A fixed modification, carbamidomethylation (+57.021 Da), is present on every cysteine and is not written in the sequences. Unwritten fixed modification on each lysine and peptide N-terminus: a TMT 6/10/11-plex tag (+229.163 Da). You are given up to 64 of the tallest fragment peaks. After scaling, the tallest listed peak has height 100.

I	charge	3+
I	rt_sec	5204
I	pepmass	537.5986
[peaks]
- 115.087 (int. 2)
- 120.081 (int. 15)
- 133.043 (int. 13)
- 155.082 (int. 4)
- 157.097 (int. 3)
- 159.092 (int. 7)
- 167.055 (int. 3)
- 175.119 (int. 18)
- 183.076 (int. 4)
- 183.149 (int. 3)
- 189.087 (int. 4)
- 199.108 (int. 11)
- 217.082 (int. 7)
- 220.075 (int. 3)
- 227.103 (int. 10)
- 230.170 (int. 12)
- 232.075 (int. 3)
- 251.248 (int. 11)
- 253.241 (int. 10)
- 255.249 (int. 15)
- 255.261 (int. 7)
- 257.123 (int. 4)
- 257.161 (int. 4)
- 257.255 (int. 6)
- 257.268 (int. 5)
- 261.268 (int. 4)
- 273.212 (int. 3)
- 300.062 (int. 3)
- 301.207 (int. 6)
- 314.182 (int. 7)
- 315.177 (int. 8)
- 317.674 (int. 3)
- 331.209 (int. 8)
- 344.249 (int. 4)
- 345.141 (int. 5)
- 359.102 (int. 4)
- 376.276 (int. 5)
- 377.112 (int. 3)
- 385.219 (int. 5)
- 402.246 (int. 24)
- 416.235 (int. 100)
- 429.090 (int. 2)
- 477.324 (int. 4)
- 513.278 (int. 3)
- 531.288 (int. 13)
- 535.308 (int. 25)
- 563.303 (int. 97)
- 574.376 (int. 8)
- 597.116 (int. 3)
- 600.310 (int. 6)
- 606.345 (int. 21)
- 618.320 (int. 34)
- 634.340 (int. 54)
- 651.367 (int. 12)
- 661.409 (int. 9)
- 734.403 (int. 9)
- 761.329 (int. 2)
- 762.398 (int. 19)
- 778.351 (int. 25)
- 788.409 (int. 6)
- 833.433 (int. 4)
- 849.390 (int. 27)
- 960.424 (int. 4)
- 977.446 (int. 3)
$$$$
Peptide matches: {"ADFAQACSEAGVR": 0.99}
Modified residues: only the fixed ones
Monoisotopic mass: 1609.7721 Da
Explained intensity: 77%
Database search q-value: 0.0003
Observed mass: 1609.774 Da
Residues whose order the peaks leave open: G11-V12
Peak labels: 416.235: b2+, 563.303: b3+, 634.340: b4+, 618.320: y6+, 849.390: y8+, 535.308: a3+, 778.351: y7+, 402.246: y4+, 606.345: a4+, 762.398: b5+, 175.119: y1+, 120.081: F immonium, 133.043: C(cam) immonium, 531.288: y5+, 230.170: tag ion, 734.403: a5+, 331.209: y3+, 314.182: y3-NH3+, 217.082: internal SE, 600.310: y6-H2O+, 301.207: b1+, 385.219: y4-NH3+, 345.141: internal SEAG, 960.424: y9-NH3+, 833.433: b6+, 359.102: internal CSE-H2O, 257.161: y2-NH3+, 189.087: internal SE-CO, 377.112: internal CSE, 232.075: internal AC, 273.212: a1+, 977.446: y9+, 513.278: y5-H2O+, 157.097: internal GV, 761.329: y7-NH3+

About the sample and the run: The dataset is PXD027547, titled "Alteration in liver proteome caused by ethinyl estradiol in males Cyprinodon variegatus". Organism of origin: Cyprinodon variegatus. The sample: run type: fraction series; material: liver; sex: male; TMT mix: 5 ethinyl estradiol 100 ng/L pools and 5 solvent control (DMSO) pools; time: 7 days exposure. Cleavage enzyme: trypsin. The measurements were made on LTQ Orbitrap Elite.